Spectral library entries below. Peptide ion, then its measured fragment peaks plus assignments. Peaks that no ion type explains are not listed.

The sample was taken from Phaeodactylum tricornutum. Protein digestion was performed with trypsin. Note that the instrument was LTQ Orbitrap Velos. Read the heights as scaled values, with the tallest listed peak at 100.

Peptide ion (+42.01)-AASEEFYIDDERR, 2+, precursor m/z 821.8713
-----
102.055/15 <imm. E>
112.087/20 <imm. R-NH3>
131.082/6 <int(AS-CO)>
136.076/30 <imm. Y>
141.066/14 <int(AS-H2O)>
157.097/8 <a2>
158.092/8 <y1-NH3>
159.076/10 <int(AS)>
175.119/100 <y1>
185.092/92 <b2>
189.087/16 <int(SE-CO)>
199.071/23 <int(SE-H2O)>
217.082/37 <int(SE)>
231.098/4 <int(EE-CO)>
241.082/7 <int(EE-H2O)>
244.129/17 <a3>
249.123/9 <int(EF-CO)>
254.113/68 <b3-H2O>
259.092/28 <int(EE)>
272.124/36 <b3>
277.118/11 <int(EF)>
283.144/15 <int(FY-CO)>
286.151/5 <int(ER)>
311.139/9 <int(FY)>
313.209/5 <y2-H2O>
314.193/12 <y2-NH3>
328.114/9 <int(SEE-H2O)>
331.220/18 <y2>
346.124/35 <int(SEE)>
383.156/50 <b4-H2O>
388.150/5 <int(EEF-H2O)>
401.167/22 <b4>
402.207/4 <y6^2+>
406.159/5 <int(EEF)>
417.161/13 <int(ASEE)>
442.251/5 <y3-H2O>
443.236/26 <y3-NH3>
460.263/26 <y3>
483.736/10 <y7^2+>
493.193/6 <int(SEEF)>
512.198/7 <b5-H2O>
530.209/22 <b5>
557.273/18 <y8^2+>
558.263/19 <y4-NH3>
575.290/17 <y4>
672.305/5 <y5-H2O>
673.290/22 <y5-NH3>
690.317/5 <y5>
785.397/4 <y6-H2O>
786.375/20 <y6-NH3>
803.400/4 <y6>
949.436/22 <y7-NH3>
966.466/5 <y7>
1068.459/5 <b9>
1096.507/15 <y8-NH3>
1225.553/9 <y9-NH3>
1441.633/4 <y11-NH3>
-----
Assignment confidence: secure

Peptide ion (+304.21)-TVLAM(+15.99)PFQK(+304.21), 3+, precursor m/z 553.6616
-----
101.070/3 <imm. Q>
185.128/1 <int(LA)>
217.133/46 <int(PF-CO)>
219.079/4 <int(AM(+15.99))>
245.095/2 <int(M(+15.99)P)>
245.128/13 <int(PF)>
276.134/2 <int(FQ)>
290.191/2 <y2^2+>
305.210/9 <whole tag>
332.163/1 <int(LAM(+15.99))>
363.726/3 <y3^2+>
373.186/10 <int(PFQ)>
403.741/3 <y4-NH3^2+>
406.257/21 <b1>
412.251/23 <y4^2+>
451.315/46 <y1>
453.770/4 <y5-CH4SO^2+>
477.330/6 <a2>
485.769/2 <y5^2+>
487.316/8 <b2-H2O>
505.326/65 <b2>
532.329/35 <precursor-CH4SO^3+>
561.362/9 <y2-H2O>
562.347/32 <y2-NH3>
579.374/44 <y2>
590.415/6 <a3>
600.403/2 <b3-H2O>
618.410/73 <b3>
661.454/4 <a4>
689.447/100 <b4>
726.440/23 <y3>
772.485/14 <b5-CH4SO>
805.486/2 <y4-H2O>
823.494/64 <y4>
836.482/46 <b5>
970.527/2 <y5>
-----
Assignment confidence: secure